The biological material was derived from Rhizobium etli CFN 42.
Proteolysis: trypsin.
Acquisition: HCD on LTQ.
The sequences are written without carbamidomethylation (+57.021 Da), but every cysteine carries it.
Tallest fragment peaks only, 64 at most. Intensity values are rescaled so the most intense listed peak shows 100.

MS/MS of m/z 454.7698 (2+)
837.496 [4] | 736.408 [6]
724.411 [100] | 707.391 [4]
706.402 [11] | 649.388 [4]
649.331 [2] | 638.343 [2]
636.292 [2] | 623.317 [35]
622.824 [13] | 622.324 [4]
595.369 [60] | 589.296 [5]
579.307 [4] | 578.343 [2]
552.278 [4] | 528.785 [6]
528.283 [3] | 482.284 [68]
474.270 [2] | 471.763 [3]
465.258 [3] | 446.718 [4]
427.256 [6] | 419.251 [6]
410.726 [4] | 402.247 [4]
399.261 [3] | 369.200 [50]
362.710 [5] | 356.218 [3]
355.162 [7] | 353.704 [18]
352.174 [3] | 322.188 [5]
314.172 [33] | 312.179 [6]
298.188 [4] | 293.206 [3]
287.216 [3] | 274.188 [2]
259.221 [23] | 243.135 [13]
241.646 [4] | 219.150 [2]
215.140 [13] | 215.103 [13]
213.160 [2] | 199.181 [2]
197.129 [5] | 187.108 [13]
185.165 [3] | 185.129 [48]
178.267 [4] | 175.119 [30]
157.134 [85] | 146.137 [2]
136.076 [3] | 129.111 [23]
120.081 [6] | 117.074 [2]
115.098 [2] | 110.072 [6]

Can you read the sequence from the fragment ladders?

Precursor m/z 454.7698 at 2+ works out to 907.525 Da neutral mass.

y series | from C-terminus | start H2O + H+ (19.018):
y1 175.119: +156.101 = R
y2 312.179: +137.060 = H
y3 369.200: +57.021 = G
y4 482.284: +113.084 = L/I
y5 595.369: +113.085 = L/I
y6 724.411: +129.042 = E
y7 837.496: +113.085 = L/I
Delta (MH+ - last y): 71.04 = A

b series read N-terminus first; origin at a proton (1.007):
b2 185.129: +184.122 = tentatively A + L/I, order unknown
b3 314.172: +129.043 = E
b4 427.256: +113.084 = L/I

The matching sequence is ALEILGHR, which has a calculated mass of 907.524 Da. Telling L from I takes more than these masses.

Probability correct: 0.99
Assignments:
- 175.119: y1
- 312.179: y2
- 369.200: y3
- 482.284: y4
- 241.646: y4++
- 595.369: y5
- 298.188: y5++
- 724.411: y6
- 362.710: y6++
- 837.496: y7
- 419.251: y7++
- 185.129: b2
- 314.172: b3
- 427.256: b4
- 352.174: y3-NH3
- 465.258: y4-NH3
- 578.343: y5-NH3
- 706.402: y6-H2O
- 707.391: y6-NH3
- 353.704: y6-H2O++
- 157.134: a2
- 399.261: a4
- 215.140: internal LE-CO
- 243.135: internal LE
- 356.218: internal LEI
- 110.072: imm H